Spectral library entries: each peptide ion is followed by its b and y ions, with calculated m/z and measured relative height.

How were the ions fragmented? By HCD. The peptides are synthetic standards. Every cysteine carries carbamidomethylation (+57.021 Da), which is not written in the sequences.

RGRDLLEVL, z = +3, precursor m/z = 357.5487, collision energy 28
132.102, 154 = y(1)
185.619, 3 = b(3)(2+)
231.170, 10 = y(2)
243.133, 94 = b(4)(2+)
299.675, 38 = b(5)(2+)
356.217, 115 = b(6)(2+)
370.231, 2 = b(3)
420.738, 999 = b(7)(2+)
470.272, 87 = b(8)(2+)
485.258, 6 = b(4)
598.342, 2 = b(5)
711.426, 7 = b(6)
840.469, 24 = b(7)

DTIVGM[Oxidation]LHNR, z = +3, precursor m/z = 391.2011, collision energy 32
175.119, 989 = y(1)
213.614, 206 = y(3)(2+)
217.082, 304 = b(2)
270.156, 157 = y(4)(2+)
289.162, 451 = y(2)
330.166, 52 = b(3)
343.674, 180 = y(5)(2+)
372.185, 795 = y(6)(2+)
421.719, 443 = y(7)(2+)
426.221, 999 = y(3)
539.305, 792 = y(4)
686.340, 96 = y(5)
743.362, 634 = y(6)
842.430, 129 = y(7)

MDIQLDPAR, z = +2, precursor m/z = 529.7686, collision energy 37
175.119, 134 = y(1)
247.075, 286 = b(2)
343.209, 999 = y(3)
350.193, 4 = y(6)(2+)
360.159, 48 = b(3)
458.236, 90 = y(4)
488.217, 13 = b(4)
571.320, 189 = y(5)
601.301, 4 = b(5)
699.378, 239 = y(6)
812.462, 90 = y(7)
927.489, 96 = y(8)